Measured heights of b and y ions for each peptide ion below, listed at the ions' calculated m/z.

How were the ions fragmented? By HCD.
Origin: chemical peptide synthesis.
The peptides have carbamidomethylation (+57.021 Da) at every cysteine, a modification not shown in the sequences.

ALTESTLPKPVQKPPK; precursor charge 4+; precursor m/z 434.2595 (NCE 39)
[341.218, 100.0] y3
[793.493, 50.8] y7
[244.166, 43.2] y2
[185.128, 16.3] b2
[1018.641, 12.6] y9
[397.250, 12.0] y7^2+
[469.313, 9.8] y4
[147.113, 8.9] y1
[597.372, 7.2] y5
[509.824, 7.2] y9^2+
[461.298, 5.6] y8^2+
[921.588, 4.4] y8
[696.440, 4.1] y6
[566.366, 2.8] y10^2+
[660.406, 2.5] y12^2+
[171.113, 1.0] y3^2+
[286.176, 0.8] b3

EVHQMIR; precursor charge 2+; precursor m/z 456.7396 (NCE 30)
[342.684, 100.0] y5^2+
[547.302, 59.8] y4
[684.361, 30.7] y5
[419.243, 25.3] y3
[175.119, 15.8] y1
[366.177, 10.3] b3
[392.218, 8.9] y6^2+
[288.203, 6.2] y2
[229.118, 3.0] b2
[494.236, 1.7] b4
[625.276, 1.5] b5
[738.360, 0.6] b6

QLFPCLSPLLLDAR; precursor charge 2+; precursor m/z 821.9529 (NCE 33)
[1254.688, 100.0] y11
[884.520, 50.8] y8
[1157.635, 46.4] y10
[242.150, 39.9] b2
[797.488, 33.0] y7
[175.119, 31.6] y1
[627.847, 25.9] y11^2+
[389.218, 24.8] b3
[246.156, 24.3] y2
[997.604, 18.0] y9

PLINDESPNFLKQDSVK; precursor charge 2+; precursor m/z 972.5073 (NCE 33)
[211.144, 100.0] b2
[1175.642, 54.9] y10
[1262.674, 34.2] y11
[867.439, 27.4] y15^2+
[704.394, 26.0] y6
[576.299, 24.7] y5
[553.298, 22.7] b5
[324.228, 20.0] b3
[1391.717, 17.7] y12
[147.113, 17.2] y1
[1620.786, 16.1] y14
[333.213, 15.6] y3
[817.478, 15.2] y7
[438.271, 13.8] b4
[448.240, 12.3] y4
[810.897, 12.2] y14^2+
[769.373, 11.8] b7
[1506.743, 11.4] y13
[682.341, 10.2] b6
[923.981, 9.6] y16^2+
[631.841, 6.5] y11^2+
[1127.537, 6.0] b10
[1733.870, 5.2] y15
[1078.589, 5.1] y9
[753.875, 5.1] y13^2+
[246.181, 4.7] y2
[588.325, 2.7] y10^2+
[1240.621, 2.6] b11
[696.362, 2.5] y12^2+
[806.404, 2.1] b14^2+
[1368.716, 2.1] b12
[849.920, 1.9] b15^2+
[980.468, 1.7] b9

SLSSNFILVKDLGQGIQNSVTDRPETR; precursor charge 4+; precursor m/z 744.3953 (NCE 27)
[925.486, 100.0] y25^3+
[201.123, 24.6] b2
[829.416, 21.3] y15^2+
[780.425, 17.7] b15^2+
[780.427, 17.7] y21^3+
[896.475, 16.3] y24^3+
[742.733, 13.3] y20^3+
[736.876, 10.6] y13^2+
[943.472, 10.1] y17^2+
[867.465, 9.0] y23^3+
[672.015, 8.0] y18^3+
[1007.519, 7.3] y18^2+
[705.038, 6.7] y19^3+
[651.823, 5.9] y11^2+
[329.685, 5.5] y5^2+
[276.167, 4.8] y2
[1113.595, 4.6] y20^2+
[885.958, 4.6] y16^2+
[288.155, 3.9] b3
[800.906, 3.7] y14^2+
[1057.053, 3.6] y19^2+
[708.365, 2.4] y12^2+
[636.299, 2.1] b6
[587.794, 2.1] y10^2+
[900.471, 1.6] b25^3+
[1170.138, 1.6] y21^2+
[602.832, 1.5] b11^2+
[658.363, 1.4] y5
[862.467, 1.2] b8
[749.383, 1.2] b7
[1204.657, 0.9] b11
[175.119, 0.9] y1
[502.262, 0.8] y4
[534.273, 0.8] y14^3+
[489.230, 0.7] b5
[751.914, 0.7] b14^2+
[961.535, 0.6] b9
[530.773, 0.6] y9^2+
[687.885, 0.5] b13^2+
[963.181, 0.5] y26^3+
[590.975, 0.4] y16^3+

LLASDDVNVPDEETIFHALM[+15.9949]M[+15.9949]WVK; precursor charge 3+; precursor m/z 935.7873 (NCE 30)
[939.942, 100.0] y15^2+
[227.175, 61.3] b2
[1046.498, 22.2] y17^2+
[298.213, 18.5] b3
[989.476, 18.3] y16^2+
[1194.580, 14.5] y9
[1047.511, 12.7] y8
[1153.545, 10.9] y19^2+
[1290.093, 10.2] y22^2+
[910.453, 9.3] y7
[147.113, 8.3] y1
[1254.575, 8.2] y21^2+
[1878.876, 7.7] y15
[833.902, 6.8] y13^2+
[1096.032, 6.1] y18^2+
[839.415, 3.9] y6
[927.478, 3.9] b9
[615.298, 3.7] b6
[1211.059, 3.5] y20^2+
[1307.664, 3.1] y10
[714.367, 2.5] b7
[500.271, 2.3] b5
[432.261, 2.3] y3
[726.331, 2.2] y5

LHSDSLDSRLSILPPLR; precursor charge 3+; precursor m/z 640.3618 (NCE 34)
[834.968, 100.0] y15^2+
[576.367, 73.3] y10^2+
[251.150, 41.6] b2
[733.938, 30.1] y13^2+
[791.452, 18.2] y14^2+
[175.119, 13.3] y1
[482.309, 12.4] y4
[903.497, 4.7] y16^2+
[908.593, 4.0] y8
[338.182, 4.0] b3
[795.509, 3.5] y7
[768.352, 3.2] b7
[595.393, 3.2] y5
[633.880, 2.6] y11^2+
[606.304, 2.6] b11^2+
[662.846, 2.1] b12^2+
[690.422, 1.9] y12^2+
[708.477, 1.6] y6
[453.209, 1.4] b4
[719.388, 1.3] b13^2+
[385.256, 1.2] y3
[540.241, 1.0] b5
[653.325, 0.8] b6
[241.658, 0.8] y4^2+
[562.788, 0.8] b10^2+
[506.246, 0.7] b9^2+
[532.851, 0.6] y9^2+

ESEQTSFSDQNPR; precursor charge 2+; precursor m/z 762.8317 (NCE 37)
[950.433, 100.0] y8
[514.273, 83.9] y4
[1051.480, 79.5] y9
[716.332, 76.1] y6
[863.401, 61.1] y7
[272.172, 51.4] y2
[629.300, 23.6] y5
[386.215, 15.9] y3
[217.082, 15.6] b2
[1179.539, 13.9] y10
[175.119, 9.5] y1
[346.124, 5.2] b3
[1308.582, 4.1] y11
[662.263, 2.5] b6
[698.310, 1.5] y12^2+
[575.231, 1.5] b5
[474.183, 0.9] b4

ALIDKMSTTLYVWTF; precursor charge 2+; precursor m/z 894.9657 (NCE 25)
[1336.718, 100.0] b12
[267.134, 61.6] y2
[453.213, 60.5] y3
[1237.650, 50.2] b11
[619.328, 46.2] b11^2+
[1074.586, 41.7] b10
[668.863, 33.2] b12^2+
[761.902, 31.1] b13^2+
[812.426, 29.6] b14^2+
[537.797, 16.1] b10^2+
[759.407, 13.4] b7
[672.375, 13.1] b6
[1522.797, 12.7] b13
[961.502, 11.0] b9
[185.128, 10.7] b2
[715.345, 9.8] y5
[552.282, 7.8] y4
[166.086, 6.8] y1
[541.334, 6.6] b5
[860.455, 5.7] b8
[298.213, 5.4] b3
[413.239, 4.9] b4
[828.429, 2.9] y6
[1376.692, 2.7] y11
[481.255, 2.5] b9^2+
[1030.524, 2.3] y8
[929.477, 2.2] y7
[1491.719, 2.1] y12

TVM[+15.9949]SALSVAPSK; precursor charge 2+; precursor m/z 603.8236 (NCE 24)
[503.766, 100.0] y10^2+
[1006.524, 84.3] y10
[859.488, 61.1] y9
[201.123, 48.2] b2
[331.198, 48.2] y3
[701.419, 47.3] y7
[588.335, 36.5] y6
[402.235, 30.4] y4
[348.159, 29.0] b3
[772.456, 20.5] y8
[553.300, 12.1] y11^2+
[506.228, 11.8] b5
[501.303, 10.1] y5
[619.312, 6.2] b6
[435.191, 5.9] b4
[876.450, 5.5] b9
[147.113, 3.1] y1
[234.145, 2.7] y2
[706.344, 2.4] b7
[805.412, 1.7] b8
[1105.592, 0.7] y11
[1060.534, 0.4] b11

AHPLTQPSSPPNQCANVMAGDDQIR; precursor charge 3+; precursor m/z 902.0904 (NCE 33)
[905.415, 100.0] y8
[774.374, 58.5] y7
[893.404, 52.6] y16^2+
[703.337, 39.8] y6
[648.346, 39.5] b6
[209.103, 39.2] b2
[531.289, 29.4] y4
[416.262, 28.1] y3
[1118.526, 26.4] y10
[919.463, 26.0] b9
[1189.563, 24.2] y11
[1004.483, 23.7] y9
[175.119, 17.2] y1
[1349.594, 15.5] y12
[419.240, 10.2] b4
[520.288, 8.7] b5
[646.315, 6.0] y5
[678.339, 5.3] b13^2+
[1688.748, 5.3] y15
[832.431, 5.3] b8
[1227.612, 4.9] b12
[844.878, 4.7] y15^2+
[1355.670, 4.5] b13
[1477.652, 3.9] y13
[306.156, 3.6] b3
[900.428, 3.5] b17^2+
[288.203, 3.4] y2
[850.894, 3.4] b16^2+
[1591.695, 3.1] y14

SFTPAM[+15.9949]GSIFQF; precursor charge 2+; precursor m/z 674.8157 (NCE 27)
[166.086, 100.0] y1
[1013.476, 32.3] y9
[235.108, 30.8] b2
[336.155, 26.2] b3
[294.145, 23.6] y2
[908.418, 17.3] b9
[1055.487, 10.2] b10
[795.334, 8.0] b8
[651.281, 6.6] b6
[441.213, 5.4] y3

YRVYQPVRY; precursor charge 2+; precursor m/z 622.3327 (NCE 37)
[540.801, 100.0] y8^2+
[710.362, 24.3] b5
[924.494, 21.4] y7
[825.425, 14.6] y6
[534.303, 10.6] y4
[662.362, 9.8] y5
[906.483, 6.7] b7
[320.172, 6.6] b2
[355.685, 6.1] b5^2+
[531.796, 5.7] b8^2+
[582.303, 4.8] b4
[182.081, 3.8] y1
[338.182, 2.8] y2
[404.211, 2.3] b6^2+
[419.240, 2.0] b3